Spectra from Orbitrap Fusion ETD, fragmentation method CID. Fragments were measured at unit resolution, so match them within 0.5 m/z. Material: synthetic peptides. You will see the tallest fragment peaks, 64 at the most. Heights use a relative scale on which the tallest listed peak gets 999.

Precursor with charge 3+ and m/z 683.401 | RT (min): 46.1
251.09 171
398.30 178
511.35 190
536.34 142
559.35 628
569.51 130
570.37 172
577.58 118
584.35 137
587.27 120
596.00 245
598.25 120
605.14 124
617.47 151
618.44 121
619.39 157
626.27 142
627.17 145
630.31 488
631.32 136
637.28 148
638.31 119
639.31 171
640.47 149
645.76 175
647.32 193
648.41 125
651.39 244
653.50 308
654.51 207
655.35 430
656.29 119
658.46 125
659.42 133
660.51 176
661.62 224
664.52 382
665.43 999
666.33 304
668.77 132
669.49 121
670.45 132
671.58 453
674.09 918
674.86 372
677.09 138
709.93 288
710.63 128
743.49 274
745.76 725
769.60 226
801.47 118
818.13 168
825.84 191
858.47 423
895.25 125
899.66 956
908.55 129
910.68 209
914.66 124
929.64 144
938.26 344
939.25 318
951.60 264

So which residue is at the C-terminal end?
K, lysine.

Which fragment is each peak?
y16^2+: 899.66
b13^2+: 745.76
y5: 559.35
y6: 630.31
y8: 858.47
b11^2+: 653.50
b12^2+: 709.93
y7: 743.49
b17^2+: 951.60
b10^2+: 596.00
y14^2+: 769.60
b4: 511.35
b3: 398.30
b2: 251.09
y6 isotope: 631.32
b16^2+: 895.25

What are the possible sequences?
LHFLPKLEVLDLAGNQLK (prob. 0.99)